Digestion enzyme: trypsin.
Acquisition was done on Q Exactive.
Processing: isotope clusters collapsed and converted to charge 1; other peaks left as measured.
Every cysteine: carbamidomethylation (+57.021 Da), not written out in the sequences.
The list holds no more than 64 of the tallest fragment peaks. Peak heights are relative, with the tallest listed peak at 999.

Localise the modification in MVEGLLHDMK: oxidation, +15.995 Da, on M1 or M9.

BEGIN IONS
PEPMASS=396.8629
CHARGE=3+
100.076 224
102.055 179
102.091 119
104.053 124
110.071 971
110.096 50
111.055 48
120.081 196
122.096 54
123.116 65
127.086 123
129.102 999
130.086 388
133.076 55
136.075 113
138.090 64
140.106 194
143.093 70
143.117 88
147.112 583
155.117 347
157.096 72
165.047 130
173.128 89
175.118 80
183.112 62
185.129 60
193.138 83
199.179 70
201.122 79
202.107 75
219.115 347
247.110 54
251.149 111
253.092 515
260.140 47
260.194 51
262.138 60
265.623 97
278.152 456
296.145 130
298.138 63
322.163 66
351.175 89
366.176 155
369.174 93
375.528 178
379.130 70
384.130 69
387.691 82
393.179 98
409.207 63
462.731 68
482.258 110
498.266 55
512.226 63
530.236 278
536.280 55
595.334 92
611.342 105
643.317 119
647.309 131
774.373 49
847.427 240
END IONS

Site assignment: M1 (M(+15.99)VEGLLHDMK). y2 at 278.152, y4 at 530.236 and y5 at 643.317 can be explained by M1 but not by M9.

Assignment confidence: 99%
Fragment annotation:
imm. E	102.055
imm. M	104.053
imm. H	110.071
y1-H2O	129.102
y1-NH3	130.086
y1	147.112
b2-CH4SO	183.112
a2	219.115
b2	247.110
y2-H2O	260.140
y4++	265.623
y2	278.152
y5++	322.163
internal LHD	366.176
b4-CH4SO	369.174
p-CH4SO+++	375.528
internal HDM	384.130
y3	393.179
y8-H2O++	462.731
b5-CH4SO	482.258
y4-H2O	512.226
y4	530.236
y5	643.317
b8-CH4SO	847.427